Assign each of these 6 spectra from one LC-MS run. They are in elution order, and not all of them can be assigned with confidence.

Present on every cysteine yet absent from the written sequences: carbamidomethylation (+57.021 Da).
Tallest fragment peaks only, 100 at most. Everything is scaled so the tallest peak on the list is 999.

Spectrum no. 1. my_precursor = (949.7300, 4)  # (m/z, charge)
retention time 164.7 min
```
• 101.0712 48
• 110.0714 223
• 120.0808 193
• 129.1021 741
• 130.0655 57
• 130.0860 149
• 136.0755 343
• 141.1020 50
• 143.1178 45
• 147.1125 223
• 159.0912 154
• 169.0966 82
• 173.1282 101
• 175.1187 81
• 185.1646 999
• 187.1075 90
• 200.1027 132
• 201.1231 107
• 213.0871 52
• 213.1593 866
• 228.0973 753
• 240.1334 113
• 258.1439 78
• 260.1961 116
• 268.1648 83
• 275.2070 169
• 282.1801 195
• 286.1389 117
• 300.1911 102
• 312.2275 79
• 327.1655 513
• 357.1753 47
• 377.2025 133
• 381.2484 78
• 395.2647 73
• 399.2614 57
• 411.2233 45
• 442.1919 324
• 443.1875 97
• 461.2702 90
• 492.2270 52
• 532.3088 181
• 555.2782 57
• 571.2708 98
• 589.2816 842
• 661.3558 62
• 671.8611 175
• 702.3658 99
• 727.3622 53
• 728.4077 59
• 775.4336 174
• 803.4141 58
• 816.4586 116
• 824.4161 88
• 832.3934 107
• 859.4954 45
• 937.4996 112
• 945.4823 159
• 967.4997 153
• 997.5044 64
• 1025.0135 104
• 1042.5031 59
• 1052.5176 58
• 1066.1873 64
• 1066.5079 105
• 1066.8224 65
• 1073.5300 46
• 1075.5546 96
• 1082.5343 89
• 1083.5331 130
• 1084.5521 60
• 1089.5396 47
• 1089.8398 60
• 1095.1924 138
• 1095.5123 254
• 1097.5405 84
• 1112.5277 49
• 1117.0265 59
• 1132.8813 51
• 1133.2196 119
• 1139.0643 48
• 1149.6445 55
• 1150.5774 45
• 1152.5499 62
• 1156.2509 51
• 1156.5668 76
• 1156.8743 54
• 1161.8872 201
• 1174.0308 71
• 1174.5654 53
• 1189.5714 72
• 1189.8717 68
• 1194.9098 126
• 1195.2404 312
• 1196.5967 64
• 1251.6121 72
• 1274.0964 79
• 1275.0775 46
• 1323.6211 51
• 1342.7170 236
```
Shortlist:
1. VLVSLSAGGRDEGNYLDDALVRQDAQDLYEAGEKK at M+1: 90%
Theoretical neutral mass: 3793.8759 Da
Explained intensity: 45%
Taxon: Homo sapiens
Measured neutral mass: 3794.891 Da (M+1 peak)
Identified fragments: 101.0712: immonium Q; 129.1021: y1-H2O; 130.0860: y1-NH3; 136.0755: immonium Y; 147.1125: y1; 185.1646: a2; 213.1593: b2; 258.1439: y5-NH3++; 275.2070: y2; 282.1801: int. LVS-H2O; 300.1911: int. LVS; 312.2275: b3; 357.1753: int. QDL; 381.2484: b4-H2O; 399.2614: b4; 443.1875: int. QDAQ; 461.2702: y4; 532.3088: y5; 661.3558: y6; 824.4161: y7; 937.4996: y8; 967.4997: y17++; 1025.0135: y18++; 1042.5031: y28+++; 1052.5176: y9; 1066.1873: y29+++; 1073.5300: y19-H2O++; 1082.5343: y19++; 1095.1924: y30+++; 1132.8813: y31+++; 1133.2196: y31+++ M+1; 1139.0643: y20++; 1161.8872: y32+++; 1194.9098: y33+++; 1195.2404: y33+++ M+1; 1251.6121: y11

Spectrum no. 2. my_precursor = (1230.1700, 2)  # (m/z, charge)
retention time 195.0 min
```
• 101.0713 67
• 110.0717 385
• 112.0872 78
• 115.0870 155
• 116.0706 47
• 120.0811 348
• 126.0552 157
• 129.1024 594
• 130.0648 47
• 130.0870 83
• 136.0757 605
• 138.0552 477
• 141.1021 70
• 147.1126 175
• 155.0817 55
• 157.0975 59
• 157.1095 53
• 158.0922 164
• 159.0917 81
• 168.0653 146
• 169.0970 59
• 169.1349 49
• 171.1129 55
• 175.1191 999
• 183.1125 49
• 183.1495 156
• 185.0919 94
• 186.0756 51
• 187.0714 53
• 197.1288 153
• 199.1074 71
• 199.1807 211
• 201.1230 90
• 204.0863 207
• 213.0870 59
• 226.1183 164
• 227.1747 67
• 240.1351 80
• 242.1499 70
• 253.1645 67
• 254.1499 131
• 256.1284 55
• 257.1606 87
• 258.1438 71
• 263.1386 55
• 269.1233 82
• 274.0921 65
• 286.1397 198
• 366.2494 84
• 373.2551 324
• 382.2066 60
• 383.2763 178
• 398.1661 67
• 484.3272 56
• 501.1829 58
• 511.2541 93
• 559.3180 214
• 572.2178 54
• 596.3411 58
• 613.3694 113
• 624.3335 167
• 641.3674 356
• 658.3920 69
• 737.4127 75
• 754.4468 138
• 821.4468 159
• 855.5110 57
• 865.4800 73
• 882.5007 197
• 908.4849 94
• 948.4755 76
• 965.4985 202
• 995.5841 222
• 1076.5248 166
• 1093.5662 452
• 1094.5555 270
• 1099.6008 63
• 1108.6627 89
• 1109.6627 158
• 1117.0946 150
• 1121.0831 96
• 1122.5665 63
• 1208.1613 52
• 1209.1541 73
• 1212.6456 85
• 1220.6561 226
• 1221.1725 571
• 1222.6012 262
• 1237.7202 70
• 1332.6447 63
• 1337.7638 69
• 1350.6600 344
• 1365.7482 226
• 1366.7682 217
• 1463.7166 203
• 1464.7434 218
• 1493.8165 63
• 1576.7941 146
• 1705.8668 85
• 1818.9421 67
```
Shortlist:
1. LLREELQLLQEQGSYVGEVVR at M+1: 50%
2. LLREELQLLQ[+0.9840]EQGSYVGEVVR: 40%
Taxon: Homo sapiens
Measured neutral mass: 2458.325 Da (M+1 peak)
Identified fragments for the first candidate: 101.0713: immonium Q; 112.0872: immonium R-NH3; 129.1024: int. VG-CO; 136.0757: immonium Y; 157.0975: int. VG; 157.1095: y1-H2O; 158.0922: y1-NH3; 175.1191: y1; 187.0714: int. GE; 199.1807: a2; 227.1747: b2; 242.1499: int. LQ; 257.1606: y2-NH3; 263.1386: int. YV; 286.1397: int. VGE; 366.2494: b3-NH3; 373.2551: y3; 383.2763: b3; 559.3180: y5; 624.3335: b5-NH3; 641.3674: b5; 658.3920: y6; 737.4127: b6-NH3; 754.4468: b6; 821.4468: y7; 865.4800: b7-NH3; 882.5007: b7; 908.4849: y8; 948.4755: y9-NH3; 965.4985: y9; 995.5841: b8; 1076.5248: y10-NH3; 1093.5662: y10; 1108.6627: b9; 1109.6627: b9 M+1; 1220.6561: prec-H2O++; 1221.1725: prec-NH3++; 1222.6012: y11; 1332.6447: y12-H2O; 1350.6600: y12; 1365.7482: b11; 1493.8165: b12

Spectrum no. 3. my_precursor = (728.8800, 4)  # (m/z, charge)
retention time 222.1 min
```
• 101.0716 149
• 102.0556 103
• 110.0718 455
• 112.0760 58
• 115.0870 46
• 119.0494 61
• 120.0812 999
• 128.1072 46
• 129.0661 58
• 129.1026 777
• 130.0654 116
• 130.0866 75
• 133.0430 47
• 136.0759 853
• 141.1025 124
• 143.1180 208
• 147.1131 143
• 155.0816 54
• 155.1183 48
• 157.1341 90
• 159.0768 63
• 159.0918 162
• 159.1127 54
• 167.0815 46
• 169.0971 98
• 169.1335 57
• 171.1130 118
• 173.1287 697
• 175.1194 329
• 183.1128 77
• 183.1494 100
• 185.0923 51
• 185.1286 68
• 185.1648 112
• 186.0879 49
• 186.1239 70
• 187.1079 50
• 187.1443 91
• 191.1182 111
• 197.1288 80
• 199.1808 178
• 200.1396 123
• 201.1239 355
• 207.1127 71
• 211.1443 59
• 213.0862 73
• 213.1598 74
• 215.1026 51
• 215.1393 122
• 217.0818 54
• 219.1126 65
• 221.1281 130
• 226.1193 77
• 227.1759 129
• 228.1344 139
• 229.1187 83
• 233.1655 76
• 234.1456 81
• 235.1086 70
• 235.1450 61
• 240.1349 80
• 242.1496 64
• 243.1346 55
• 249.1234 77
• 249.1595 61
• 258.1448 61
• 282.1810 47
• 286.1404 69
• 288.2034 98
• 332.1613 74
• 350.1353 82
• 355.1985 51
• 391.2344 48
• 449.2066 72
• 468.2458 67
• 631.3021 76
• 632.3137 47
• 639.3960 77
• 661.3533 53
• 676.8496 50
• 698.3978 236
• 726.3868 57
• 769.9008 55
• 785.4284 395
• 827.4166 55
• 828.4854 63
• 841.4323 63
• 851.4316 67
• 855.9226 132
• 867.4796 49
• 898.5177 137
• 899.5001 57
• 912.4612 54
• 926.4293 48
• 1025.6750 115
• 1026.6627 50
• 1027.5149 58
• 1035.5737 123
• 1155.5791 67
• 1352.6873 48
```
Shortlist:
1. SIVDAYVLLN[+0.9840]LGDSVTTDHISPAGNIAR: 85%
2. something else: 15%
Theoretical neutral mass: 2911.4927 Da
Explained intensity: 37%
Taxon: Homo sapiens
Measured neutral mass: 2911.491 Da
Identified fragments: 110.0718: immonium H; 136.0759: immonium Y; 173.1287: a2; 175.1194: y1; 183.1128: b2-H2O; 201.1239: b2; 226.1193: int. PAG; 282.1810: b3-H2O; 286.1404: int. VDA; 350.1353: int. DAY; 449.2066: int. VDAY; 468.2458: b5-H2O; 676.8496: y13++; 698.3978: y7; 726.3868: y14++; 769.9008: y15++; 785.4284: y8; 827.4166: y16++; 855.9226: y17++; 898.5177: y9; 912.4612: y18++; 1035.5737: y10; 1352.6873: y13

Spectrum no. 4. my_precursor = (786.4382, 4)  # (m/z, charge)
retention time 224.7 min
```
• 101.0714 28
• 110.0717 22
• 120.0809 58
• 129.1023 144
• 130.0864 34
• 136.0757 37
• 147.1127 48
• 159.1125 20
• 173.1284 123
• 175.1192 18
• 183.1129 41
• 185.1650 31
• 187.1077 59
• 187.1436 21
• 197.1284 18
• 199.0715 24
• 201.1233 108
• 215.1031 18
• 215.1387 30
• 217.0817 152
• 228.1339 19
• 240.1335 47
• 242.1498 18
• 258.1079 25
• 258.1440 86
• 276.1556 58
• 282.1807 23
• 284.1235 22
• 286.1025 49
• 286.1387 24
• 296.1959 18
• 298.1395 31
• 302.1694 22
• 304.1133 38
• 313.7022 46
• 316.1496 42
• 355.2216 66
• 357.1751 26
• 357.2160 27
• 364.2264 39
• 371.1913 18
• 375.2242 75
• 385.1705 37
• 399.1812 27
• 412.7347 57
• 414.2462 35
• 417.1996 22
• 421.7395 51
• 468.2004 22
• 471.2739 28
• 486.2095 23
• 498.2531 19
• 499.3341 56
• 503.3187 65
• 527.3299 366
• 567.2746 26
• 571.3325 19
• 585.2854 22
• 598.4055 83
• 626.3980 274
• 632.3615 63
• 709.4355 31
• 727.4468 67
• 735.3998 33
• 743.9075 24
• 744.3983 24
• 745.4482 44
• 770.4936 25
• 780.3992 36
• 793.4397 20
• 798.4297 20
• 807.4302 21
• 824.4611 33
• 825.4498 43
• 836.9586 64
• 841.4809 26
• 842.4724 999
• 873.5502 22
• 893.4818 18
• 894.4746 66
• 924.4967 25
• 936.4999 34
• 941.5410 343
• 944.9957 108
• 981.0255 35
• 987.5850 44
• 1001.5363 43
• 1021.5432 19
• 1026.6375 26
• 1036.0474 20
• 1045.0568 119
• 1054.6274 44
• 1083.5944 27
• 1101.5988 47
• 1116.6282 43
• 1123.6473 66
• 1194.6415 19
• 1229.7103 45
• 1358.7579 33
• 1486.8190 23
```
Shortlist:
1. RISGLVTDVISLTDSVQELENKIEKVEK: 99%
Theoretical neutral mass: 3141.7133 Da
Explained intensity: 86%
Taxon: Homo sapiens
Measured neutral mass: 3141.724 Da
Identified fragments: 101.0714: immonium Q; 129.1023: y1-H2O; 130.0864: y1-NH3; 147.1127: y1; 159.1125: int. SV-CO; 173.1284: int. IS-CO; 183.1129: int. IS-H2O; 187.1077: int. SV; 187.1436: int. LT-CO; 197.1284: int. LT-H2O; 199.0715: int. TD-H2O; 201.1233: int. IS; 215.1031: int. DV; 215.1387: int. LT; 217.0817: int. TD; 228.1339: int. VQ; 258.1079: int. QE; 258.1440: y2-H2O; 276.1556: y2; 286.1025: int. TDS-H2O; 298.1395: int. VTD-H2O; 302.1694: int. SLT; 304.1133: int. TDS; 313.7022: b6++; 316.1496: int. VTD; 355.2216: b7-H2O++; 357.1751: int. VQE; 357.2160: y3-H2O; 364.2264: b7++; 371.1913: int. QEL; 375.2242: y3; 412.7347: b8-H2O++; 414.2462: b4; 417.1996: int. SLTD; 421.7395: b8++; 471.2739: b9++; 499.3341: a5; 503.3187: y4; 527.3299: b5; 571.3325: b11++; 598.4055: a6; 626.3980: b6; 632.3615: y5; 709.4355: b7-H2O; 727.4468: b7; 735.3998: y12-NH3++; 743.9075: y12++; 745.4482: y6; 793.4397: y13++; 824.4611: b8-H2O; 825.4498: b8-NH3; 836.9586: y14++; 842.4724: b8; 894.4746: y15++; 941.5410: b9; 944.9957: y16++; 987.5850: y8; 1001.5363: y17++; 1026.6375: a10; 1036.0474: y18-H2O++; 1045.0568: y18++; 1054.6274: b10; 1101.5988: y19++; 1116.6282: y9; 1123.6473: b11-H2O; 1229.7103: y10; 1358.7579: y11; 1486.8190: y12

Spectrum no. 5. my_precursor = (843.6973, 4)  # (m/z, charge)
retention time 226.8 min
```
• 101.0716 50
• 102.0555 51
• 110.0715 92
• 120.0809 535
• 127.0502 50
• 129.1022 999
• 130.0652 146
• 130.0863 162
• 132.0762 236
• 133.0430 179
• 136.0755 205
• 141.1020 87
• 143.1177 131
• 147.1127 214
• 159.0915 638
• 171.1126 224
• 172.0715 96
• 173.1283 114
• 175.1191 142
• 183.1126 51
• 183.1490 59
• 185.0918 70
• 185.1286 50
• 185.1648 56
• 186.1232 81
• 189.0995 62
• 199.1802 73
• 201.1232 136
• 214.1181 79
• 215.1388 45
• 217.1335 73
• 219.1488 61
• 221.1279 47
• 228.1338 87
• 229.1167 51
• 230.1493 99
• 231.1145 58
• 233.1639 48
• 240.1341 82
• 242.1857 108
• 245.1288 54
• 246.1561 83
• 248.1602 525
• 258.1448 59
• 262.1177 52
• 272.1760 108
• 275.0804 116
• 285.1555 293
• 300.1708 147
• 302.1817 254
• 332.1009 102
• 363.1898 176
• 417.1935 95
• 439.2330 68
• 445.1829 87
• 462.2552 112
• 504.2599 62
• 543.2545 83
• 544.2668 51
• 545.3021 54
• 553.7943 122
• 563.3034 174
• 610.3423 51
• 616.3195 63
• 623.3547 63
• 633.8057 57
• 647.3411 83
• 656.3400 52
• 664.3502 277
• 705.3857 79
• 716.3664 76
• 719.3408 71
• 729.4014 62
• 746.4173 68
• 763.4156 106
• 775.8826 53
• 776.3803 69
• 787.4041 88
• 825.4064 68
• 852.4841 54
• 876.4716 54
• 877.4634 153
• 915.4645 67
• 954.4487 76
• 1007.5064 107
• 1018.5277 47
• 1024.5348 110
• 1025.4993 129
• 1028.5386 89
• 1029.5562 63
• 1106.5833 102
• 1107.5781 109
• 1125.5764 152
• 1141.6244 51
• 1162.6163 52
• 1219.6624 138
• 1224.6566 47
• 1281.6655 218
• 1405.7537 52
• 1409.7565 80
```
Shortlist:
1. IGNCPFSQRLFMVLWLKGVTFNVTTVDTK: 99%
Theoretical neutral mass: 3370.7570 Da
Explained intensity: 66%
Taxon: Homo sapiens
Measured neutral mass: 3370.760 Da
Identified fragments: 101.0716: immonium Q; 120.0809: immonium F; 129.1022: y1-H2O; 130.0863: y1-NH3; 133.0430: immonium C(cam); 143.1177: a2; 147.1127: y1; 159.0915: immonium W; 171.1126: b2; 172.0715: int. GN; 173.1283: int. VT-CO; 183.1126: int. VT-H2O; 186.1232: int. KG; 201.1232: int. VT; 214.1181: int. NV; 217.1335: int. PF-CO; 230.1493: y2-H2O; 231.1145: int. MV; 240.1341: int. GVT-H2O; 242.1857: int. LK; 245.1288: int. PF; 248.1602: y2; 258.1448: int. GVT; 262.1177: int. FN; 272.1760: int. LW-CO; 275.0804: int. NC; 285.1555: b3; 300.1708: int. LW; 332.1009: int. GNC; 363.1898: y3; 417.1935: a4; 439.2330: y8++; 445.1829: b4; 462.2552: y4; 504.2599: y9-NH3++; 563.3034: y5; 616.3195: int. PFSQR; 664.3502: y6; 705.3857: y13++; 729.4014: int. PFSQRL; 763.4156: y7; 775.8826: b13++; 776.3803: b13++ M+1; 877.4634: y8; 1007.5064: y9-NH3; 1024.5348: y9; 1125.5764: y10; 1224.6566: y11; 1281.6655: y12; 1409.7565: y13

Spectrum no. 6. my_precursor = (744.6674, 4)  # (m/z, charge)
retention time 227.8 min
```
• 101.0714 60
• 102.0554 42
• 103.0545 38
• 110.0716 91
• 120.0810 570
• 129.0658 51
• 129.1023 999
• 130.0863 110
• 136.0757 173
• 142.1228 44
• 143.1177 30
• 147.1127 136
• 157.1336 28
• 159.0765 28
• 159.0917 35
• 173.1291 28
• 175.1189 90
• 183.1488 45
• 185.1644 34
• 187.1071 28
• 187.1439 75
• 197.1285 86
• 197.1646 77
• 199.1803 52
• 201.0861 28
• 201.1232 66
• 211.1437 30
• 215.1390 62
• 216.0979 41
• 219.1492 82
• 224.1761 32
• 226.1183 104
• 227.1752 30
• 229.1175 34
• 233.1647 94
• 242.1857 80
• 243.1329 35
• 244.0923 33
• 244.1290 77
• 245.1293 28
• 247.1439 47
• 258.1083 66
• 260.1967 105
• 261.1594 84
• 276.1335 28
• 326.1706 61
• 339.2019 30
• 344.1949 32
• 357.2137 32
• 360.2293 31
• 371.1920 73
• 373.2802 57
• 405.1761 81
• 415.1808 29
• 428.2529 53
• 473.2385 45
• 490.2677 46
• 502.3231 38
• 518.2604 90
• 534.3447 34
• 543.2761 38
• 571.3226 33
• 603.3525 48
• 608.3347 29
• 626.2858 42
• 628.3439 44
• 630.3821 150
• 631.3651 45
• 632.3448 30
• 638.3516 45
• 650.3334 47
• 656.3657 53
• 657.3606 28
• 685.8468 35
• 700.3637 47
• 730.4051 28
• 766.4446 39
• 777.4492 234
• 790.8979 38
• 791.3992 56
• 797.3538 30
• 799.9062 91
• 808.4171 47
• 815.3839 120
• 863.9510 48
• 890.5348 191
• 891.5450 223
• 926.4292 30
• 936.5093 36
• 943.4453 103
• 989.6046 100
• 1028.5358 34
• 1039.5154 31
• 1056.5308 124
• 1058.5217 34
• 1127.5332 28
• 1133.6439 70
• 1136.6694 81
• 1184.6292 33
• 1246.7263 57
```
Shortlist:
1. KLGGSQEDQIKN[+0.9840]AIDKLFVLFGAEILK: 99%
Theoretical neutral mass: 2974.6379 Da
Explained intensity: 58%
Taxon: Homo sapiens
Measured neutral mass: 2974.640 Da
Identified fragments: 101.0714: immonium Q; 102.0554: immonium E; 120.0810: immonium F; 129.1023: y1-H2O; 130.0863: y1-NH3; 147.1127: y1; 187.1439: y3++; 224.1761: b2-H2O; 242.1857: b2; 258.1083: int. GAE; 260.1967: y2; 276.1335: int. FGA; 339.2019: b4-NH3; 357.2137: int. IKN[+0.9840]; 360.2293: int. LFV; 371.1920: int. GAEI; 373.2802: y3; 405.1761: int. FGAE; 415.1808: int. N[+0.9840]AID; 428.2529: int. IKN[+0.9840]A; 502.3231: y4; 571.3226: b6; 630.3821: y6; 650.3334: b12++; 685.8468: b13++; 700.3637: b7; 777.4492: y7; 790.8979: b15-H2O++; 791.3992: b15-H2O++ M+1; 799.9062: b15++; 815.3839: b8; 863.9510: b16++; 890.5348: y8; 926.4292: b9-NH3; 943.4453: b9; 989.6046: y9; 1028.5358: a10; 1056.5308: b10; 1136.6694: y10; 1184.6292: b11

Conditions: Sample: Homo sapiens. The study profiles proteomes of primary human endothelial cells and fibroblasts activated with interleukin 1-beta, fractionated into secreted, cytoplasmic and nuclear proteins, to define cell type-specific inflammatory signatures. This dataset holds the cytoplasmic fraction of untreated (control) normal human dermal fibroblasts, with biological and technical replicates. Protease: trypsin. How were the ions fragmented? By HCD.